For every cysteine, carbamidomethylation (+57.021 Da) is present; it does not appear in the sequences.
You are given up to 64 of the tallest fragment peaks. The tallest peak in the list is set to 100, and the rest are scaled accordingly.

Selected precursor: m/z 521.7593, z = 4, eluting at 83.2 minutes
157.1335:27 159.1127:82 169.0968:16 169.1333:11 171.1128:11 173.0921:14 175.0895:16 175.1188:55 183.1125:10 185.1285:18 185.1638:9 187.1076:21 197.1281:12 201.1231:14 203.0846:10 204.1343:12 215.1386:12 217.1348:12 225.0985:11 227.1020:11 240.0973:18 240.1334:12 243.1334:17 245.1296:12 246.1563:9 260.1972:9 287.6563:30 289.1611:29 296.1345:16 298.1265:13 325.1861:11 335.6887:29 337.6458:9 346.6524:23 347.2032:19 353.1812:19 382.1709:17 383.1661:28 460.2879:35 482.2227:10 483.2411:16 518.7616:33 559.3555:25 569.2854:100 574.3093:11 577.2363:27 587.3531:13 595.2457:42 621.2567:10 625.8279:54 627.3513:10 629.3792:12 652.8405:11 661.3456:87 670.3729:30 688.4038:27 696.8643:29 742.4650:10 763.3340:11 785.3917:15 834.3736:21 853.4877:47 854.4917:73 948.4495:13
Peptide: TGHSPDPAALTAYLDRENR
How sure: almost certain
Modifications: none; Theoretical neutral mass: 2083.0083 Da; Mass error: -0.1 ppm; Bond coverage: 12 of 18; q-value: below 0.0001; Neutral mass: 2083.008 Da; Order taken from the database: T1-H3, P5-D6, Y13-D15, R16-E17
Fragment ions: 569.2854 is y(9)(2+), 661.3456 is y(11)(2+), 175.1188 is y(1), 625.8279 is y(10)(2+), 595.2457 is b(6), 518.7616 is y(8)(2+), 287.6563 is y(4)(2+), 696.8643 is y(12)(2+), 289.1611 is y(2), 383.1661 is b(4), 157.1335 is internal AL-CO, 577.2363 is b(6)-H2O, 346.6524 is b(7)(2+), 834.3736 is b(9), 185.1285 is internal AL, 382.1709 is b(8)(2+), 483.2411 is y(7)(2+), 296.1345 is b(3), 169.0968 is internal PA, 785.3917 is y(6)-NH3, 173.0921 is internal TA, 298.1265 is b(6)(2+), 948.4495 is y(7)-NH3, 215.1386 is internal LT, 240.1334 is internal PAA, 197.1281 is internal LT-H2O, 225.0985 is internal HS, 574.3093 is y(4), 763.3340 is b(8), 337.6458 is b(7)-H2O(2+)

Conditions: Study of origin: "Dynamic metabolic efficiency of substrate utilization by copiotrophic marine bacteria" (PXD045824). The study covers Alteromonas macleodii and Ruegeria pomeroyi DSS-3. For digestion, trypsin was used. The mass spectrometer used for acquisition was Orbitrap Fusion.